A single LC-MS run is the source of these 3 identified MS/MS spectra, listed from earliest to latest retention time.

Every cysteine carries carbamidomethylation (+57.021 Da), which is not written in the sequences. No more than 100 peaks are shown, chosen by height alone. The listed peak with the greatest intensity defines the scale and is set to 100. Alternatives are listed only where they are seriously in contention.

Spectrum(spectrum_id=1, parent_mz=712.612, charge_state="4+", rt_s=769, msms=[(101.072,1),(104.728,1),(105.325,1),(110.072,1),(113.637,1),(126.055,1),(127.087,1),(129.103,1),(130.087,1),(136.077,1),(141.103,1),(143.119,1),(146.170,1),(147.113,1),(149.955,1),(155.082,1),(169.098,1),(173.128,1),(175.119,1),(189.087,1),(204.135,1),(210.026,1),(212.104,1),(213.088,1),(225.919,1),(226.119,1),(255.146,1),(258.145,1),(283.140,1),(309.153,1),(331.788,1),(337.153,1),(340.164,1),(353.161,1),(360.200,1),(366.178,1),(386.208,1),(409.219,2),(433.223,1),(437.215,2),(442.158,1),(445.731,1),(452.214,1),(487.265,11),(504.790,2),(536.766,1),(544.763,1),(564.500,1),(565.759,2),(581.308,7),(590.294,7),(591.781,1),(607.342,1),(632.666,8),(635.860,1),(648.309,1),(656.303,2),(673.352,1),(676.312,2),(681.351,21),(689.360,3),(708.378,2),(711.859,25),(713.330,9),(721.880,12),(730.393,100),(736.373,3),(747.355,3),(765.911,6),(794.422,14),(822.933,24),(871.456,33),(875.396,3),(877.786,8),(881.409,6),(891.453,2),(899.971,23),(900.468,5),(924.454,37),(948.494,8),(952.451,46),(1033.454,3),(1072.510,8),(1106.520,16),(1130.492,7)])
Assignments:
m/z 175.119: y1 +R
m/z 504.790: y10 2+
m/z 730.393: y14 2+
m/z 487.265: y14 3+
m/z 765.911: y15 2+ +A
m/z 794.422: y16 2+ +G
m/z 822.933: y17 2+ +G
m/z 871.456: y18 2+ +P
m/z 581.308: y18 3+
m/z 899.971: y19 2+ +G
m/z 948.494: y20 2+ +P
m/z 632.666: y20 3+
m/z 877.786: y28 3+
m/z 656.303: b6
m/z 881.409: b9 +APG
m/z 952.451: b10 +A
m/z 1106.520: b12 +PG
m/z 673.352: y13-NH3 2+
m/z 721.880: y14-NH3 2+
m/z 891.453: y19-NH3 2+
m/z 544.763: b12-H2O 2+
m/z 189.087: a2
m/z 924.454: a10
m/z 127.087: int PG-CO
m/z 141.103: int PA-CO
m/z 155.082: int PG
m/z 169.098: int PA
m/z 212.104: int GPG
m/z 226.119: int PQ
m/z 283.140: int GAPG
m/z 309.153: int PGPG
m/z 366.178: int PGPGG
m/z 437.215: int PGPGGA
m/z 452.214: int PPQE
m/z 101.072: imm. Q
m/z 900.468: y19 2+ isotope
Leading candidate: SEPARDAPGAPGPGGAPPQEGAAPRPLGNR (high)
Theoretical neutral mass: 2846.4172 Da | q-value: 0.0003 | Species: Toxoplasma gondii | Order not shown by the fragments: S1-E2, P3-D6, A7-G9, P17-E20, G21-N29

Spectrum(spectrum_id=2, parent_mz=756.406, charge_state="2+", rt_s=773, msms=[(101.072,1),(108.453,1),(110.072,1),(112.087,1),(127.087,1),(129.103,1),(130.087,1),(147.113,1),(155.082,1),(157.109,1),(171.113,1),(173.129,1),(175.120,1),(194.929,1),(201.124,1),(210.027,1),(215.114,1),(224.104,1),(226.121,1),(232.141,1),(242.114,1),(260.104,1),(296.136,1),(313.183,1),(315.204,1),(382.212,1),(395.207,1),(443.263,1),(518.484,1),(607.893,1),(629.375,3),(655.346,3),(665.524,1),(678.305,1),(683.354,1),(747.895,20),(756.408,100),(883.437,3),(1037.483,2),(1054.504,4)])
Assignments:
m/z 175.120: y1 +R
m/z 232.141: y2 +G
m/z 629.375: y6
m/z 683.354: b9
m/z 883.437: b11 +AE
m/z 1054.504: b13 +GN
m/z 157.109: y1-H2O
m/z 215.114: y2-NH3
m/z 1037.483: b13-NH3
m/z 747.895: prec-NH3 2+
m/z 756.408: prec 2+
m/z 171.113: int IG
m/z 112.087: imm. R-NH3
Leading candidate: RGVGGAGAGAEGNLIGR (high)
Theoretical neutral mass: 1510.7964 Da | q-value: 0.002 | Species: Toxoplasma gondii | Order not shown by the fragments: R1-G9, A10-E11, G12-N13

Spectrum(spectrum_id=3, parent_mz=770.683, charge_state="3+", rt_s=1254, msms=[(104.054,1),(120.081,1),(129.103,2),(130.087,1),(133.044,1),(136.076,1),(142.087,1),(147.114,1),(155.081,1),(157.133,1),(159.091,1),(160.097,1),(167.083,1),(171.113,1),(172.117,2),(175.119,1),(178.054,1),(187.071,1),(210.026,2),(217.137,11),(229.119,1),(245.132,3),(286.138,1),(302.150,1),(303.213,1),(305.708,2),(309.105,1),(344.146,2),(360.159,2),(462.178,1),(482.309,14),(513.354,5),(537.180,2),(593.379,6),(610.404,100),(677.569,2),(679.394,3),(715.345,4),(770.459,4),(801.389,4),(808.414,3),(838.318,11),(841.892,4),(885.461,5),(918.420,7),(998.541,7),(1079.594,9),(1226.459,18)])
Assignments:
m/z 147.114: y1 +K
m/z 303.213: y2 +R
m/z 513.354: y4 +PL
m/z 610.404: y5 +P
m/z 305.708: y5 2+
m/z 885.461: y7 +CD
m/z 998.541: y8 +I
m/z 918.420: y15 2+
m/z 245.132: b2 +ML
m/z 360.159: b3 +D
m/z 129.103: y1-H2O
m/z 130.087: y1-NH3
m/z 593.379: y5-NH3
m/z 217.137: a2
m/z 155.081: int PG
m/z 229.119: int LD
m/z 302.150: int PGF
m/z 344.146: int LDD
m/z 462.178: int PGFC
m/z 537.180: int CFND
m/z 104.054: imm. M
m/z 120.081: imm. F
m/z 133.044: imm. C(cam)
Leading candidate: MLDDPGFCFNDICDPPLRK (high)
Theoretical neutral mass: 2309.0279 Da | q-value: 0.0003 | Species: Toxoplasma gondii | Order not shown by the fragments: M1-L2, P5-D11, C13-D14, P16-L17

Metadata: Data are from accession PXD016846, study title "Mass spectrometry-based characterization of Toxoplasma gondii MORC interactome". The study's record names Toxoplasma gondii RH and Toxoplasma gondii PRU. Recorded for this sample: genotype: HA-Flag-tagged MORC, ku80 knockout; material: parasite cell extract, affinity purified eluate gel band; treatment: anti-FLAG pull-down of MORC. Digest: trypsin.